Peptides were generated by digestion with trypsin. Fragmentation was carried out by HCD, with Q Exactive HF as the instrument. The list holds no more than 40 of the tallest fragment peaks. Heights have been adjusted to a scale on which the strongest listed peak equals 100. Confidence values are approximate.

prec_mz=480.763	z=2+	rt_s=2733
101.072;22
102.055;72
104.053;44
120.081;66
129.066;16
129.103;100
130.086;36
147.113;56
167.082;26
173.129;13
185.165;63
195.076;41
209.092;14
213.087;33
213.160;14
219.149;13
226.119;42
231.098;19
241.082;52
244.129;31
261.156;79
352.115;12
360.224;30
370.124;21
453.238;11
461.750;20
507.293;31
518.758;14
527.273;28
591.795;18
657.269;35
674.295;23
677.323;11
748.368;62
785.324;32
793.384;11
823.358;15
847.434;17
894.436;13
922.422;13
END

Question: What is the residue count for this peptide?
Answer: A total of 9 residues.

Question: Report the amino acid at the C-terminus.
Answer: K, lysine.

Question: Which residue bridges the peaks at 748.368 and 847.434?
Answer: The residue mass of valine (V) is 99.068, which matches the gap of 99.066.

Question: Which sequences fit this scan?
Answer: IVADQLCAK (0.98)

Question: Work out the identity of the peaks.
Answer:
imm. Q: 101.07
y1-H2O: 129.10
y1-NH3: 130.09
y1: 147.11
a2: 185.17
b2: 213.16
y6: 677.32
y7: 748.37
y8: 847.43

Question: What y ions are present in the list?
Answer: y1, y6, y7 and y8.

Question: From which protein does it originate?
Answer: IST1 homolog (Ist1, Q9CX00), residues 119 to 127.

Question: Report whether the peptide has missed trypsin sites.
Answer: No.

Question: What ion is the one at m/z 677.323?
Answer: At m/z 677.323: y6, corresponding to the last 6 residues (DQLCAK), charge 1+.